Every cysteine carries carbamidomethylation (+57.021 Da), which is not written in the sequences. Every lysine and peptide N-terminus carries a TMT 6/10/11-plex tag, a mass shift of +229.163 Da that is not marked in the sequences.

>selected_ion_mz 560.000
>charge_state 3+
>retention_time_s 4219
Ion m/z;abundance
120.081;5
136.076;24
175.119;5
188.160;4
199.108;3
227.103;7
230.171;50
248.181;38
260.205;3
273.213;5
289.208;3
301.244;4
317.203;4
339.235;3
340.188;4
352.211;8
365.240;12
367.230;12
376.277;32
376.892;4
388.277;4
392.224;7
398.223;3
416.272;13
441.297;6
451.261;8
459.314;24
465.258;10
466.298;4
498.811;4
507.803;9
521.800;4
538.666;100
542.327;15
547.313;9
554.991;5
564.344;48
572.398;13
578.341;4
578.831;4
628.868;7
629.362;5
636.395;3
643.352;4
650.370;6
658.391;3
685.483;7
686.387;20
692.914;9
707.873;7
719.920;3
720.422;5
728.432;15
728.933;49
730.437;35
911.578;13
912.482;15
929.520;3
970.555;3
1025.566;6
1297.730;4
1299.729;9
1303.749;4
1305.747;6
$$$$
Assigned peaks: 230.171 -> cleaved tag | 289.208 -> a1 | 317.203 -> b1 | 352.211 -> b4 2+ | 376.277 -> y1 | 388.277 -> a2 | 392.224 -> b5-NH3 2+ | 416.272 -> b2 | 459.314 -> y2-CH4SO | 465.258 -> b6 2+ | 521.800 -> b7 2+ | 538.666 -> p-CH4SO 3+ | 547.313 -> b3 | 572.398 -> y3-CH4SO | 578.341 -> b8 2+ | 636.395 -> y3 | 643.352 -> b9-NH3 2+ | 685.483 -> y4-CH4SO | 686.387 -> b4-NH3 | 911.578 -> y6-CH4SO | 912.482 -> b6-NH3 | 1025.566 -> b7-NH3
Sequences that fit:
1. SVMRPELIM(ox)K (near certain, 99%)
Calculated monoisotopic mass: 1676.9723 Da
Backbone bonds with an ion: 8 of 9
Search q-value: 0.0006
Measured neutral mass: 1676.978 Da
Residues whose order the peaks leave open: P5-E6

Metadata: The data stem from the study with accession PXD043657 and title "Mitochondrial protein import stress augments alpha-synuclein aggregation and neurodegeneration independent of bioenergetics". Material from Mus musculus was analysed. Conditions of this sample: material: spinal cord, Triton X-100 insoluble fraction; extract: 0.5% Triton X-100 insoluble fraction. Protease for the digest: trypsin. Instrument: Orbitrap Fusion Lumos.